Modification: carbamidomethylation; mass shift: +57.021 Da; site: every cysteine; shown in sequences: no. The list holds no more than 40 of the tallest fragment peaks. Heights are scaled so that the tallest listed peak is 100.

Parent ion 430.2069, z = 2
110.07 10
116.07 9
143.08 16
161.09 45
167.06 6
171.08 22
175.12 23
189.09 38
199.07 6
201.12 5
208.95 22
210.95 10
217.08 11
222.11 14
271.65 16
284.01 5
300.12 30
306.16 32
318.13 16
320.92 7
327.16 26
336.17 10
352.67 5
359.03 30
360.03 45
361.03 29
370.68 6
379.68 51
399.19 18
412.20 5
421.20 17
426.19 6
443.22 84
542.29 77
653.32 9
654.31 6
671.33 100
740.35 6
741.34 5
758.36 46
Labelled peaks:
| m/z | ion |
|---|---|
| 175.12 | y1 +R |
| 306.16 | y2 +M |
| 443.22 | y3 +H |
| 542.29 | y4 +V |
| 271.65 | y4^2+ |
| 671.33 | y5 +E |
| 336.17 | y5^2+ |
| 758.36 | y6 +S |
| 379.68 | y6^2+ |
| 189.09 | b2 +TS |
| 318.13 | b3 +E |
| 426.19 | y3-17 |
| 653.32 | y5-18 |
| 327.16 | y5-18^2+ |
| 740.35 | y6-18 |
| 741.34 | y6-17 |
| 370.68 | y6-18^2+ |
| 171.08 | b2-18 |
| 300.12 | b3-18 |
| 399.19 | b4-18 |
| 161.09 | a2 |
| 421.20 | parent-18^2+ |
| 199.07 | int SE-18 |
| 217.08 | int SE |
| 110.07 | immonium H |
Suggested sequence: TSEVHMR
Match probability: 99%
Other contenders: n/a
PTMs: none
Formula: C34H58N12O12S
Calculated monoisotopic mass: 858.4018 Da
Error: -3.0 ppm
Intensity explained: 77%
Protein's organism: Homo sapiens

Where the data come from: The sample was sourced from Homo sapiens. How were the ions fragmented? By HCD.